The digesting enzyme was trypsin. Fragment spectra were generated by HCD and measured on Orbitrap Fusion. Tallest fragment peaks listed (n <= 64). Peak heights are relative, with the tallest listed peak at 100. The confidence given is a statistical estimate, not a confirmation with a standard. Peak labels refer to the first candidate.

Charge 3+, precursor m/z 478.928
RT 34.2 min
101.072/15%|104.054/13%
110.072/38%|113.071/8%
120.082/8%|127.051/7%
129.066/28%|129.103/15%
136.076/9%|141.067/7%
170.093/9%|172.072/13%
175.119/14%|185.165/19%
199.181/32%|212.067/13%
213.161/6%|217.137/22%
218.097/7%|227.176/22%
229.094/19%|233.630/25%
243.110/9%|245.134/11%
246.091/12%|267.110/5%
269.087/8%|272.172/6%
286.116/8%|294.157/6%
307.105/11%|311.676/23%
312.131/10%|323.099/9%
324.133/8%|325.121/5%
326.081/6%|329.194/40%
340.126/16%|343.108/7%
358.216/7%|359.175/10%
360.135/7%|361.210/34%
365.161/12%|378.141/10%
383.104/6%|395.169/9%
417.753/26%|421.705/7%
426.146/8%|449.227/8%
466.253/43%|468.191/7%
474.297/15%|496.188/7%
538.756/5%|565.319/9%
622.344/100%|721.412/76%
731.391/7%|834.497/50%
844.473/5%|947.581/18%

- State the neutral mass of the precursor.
  1433.762 Da, which is the difference m/z − 1.00728 multiplied by 3.

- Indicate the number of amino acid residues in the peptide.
  14 residues in total.

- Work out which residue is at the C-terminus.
  Arginine (R).

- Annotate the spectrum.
  - a2, 101.072
- Imm-M, 104.054
- Imm-H, 110.072
- b2, 129.066
- int(GN), 172.072
- y1, 175.119
- int(LV-CO), 185.165
- int(LL-CO), 199.181
- int(LV), 213.161
- int(ML-CO), 217.137
- int(NM-CO), 218.097
- int(LL), 227.176
- int(NN), 229.094
- y4^2, 233.630
- b3, 243.110
- int(ML), 245.134
- int(NM), 246.091
- y2, 272.172
- int(GNN), 286.116
- int(GVH), 294.157
- y6^2, 311.676
- y3, 329.194
- b4-NH3, 340.126
- int(MLL), 358.216
- int(NML), 359.175
- int(NNM), 360.135
- y7^2, 361.210
- y8^2, 417.753
- y4-NH3, 449.227
- y4, 466.253
- y9^2, 474.297
- y5, 565.319
- y6, 622.344
- y7, 721.412
- y8, 834.497
- y9, 947.581

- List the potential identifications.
  AGNNMLLVGVHGPR [confident]

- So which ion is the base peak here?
  You are looking at y6 at m/z 622.344, which corresponds to the last 6 residues (GVHGPR), charge 1+.

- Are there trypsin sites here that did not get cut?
  Count: 0.

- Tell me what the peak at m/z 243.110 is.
  Ion b3 is the peak at m/z 243.110: the first 3 residues (AGN), charge 1+.

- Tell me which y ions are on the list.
  y1, y2, y3, y4, y5, y6, y7, y8 and y9.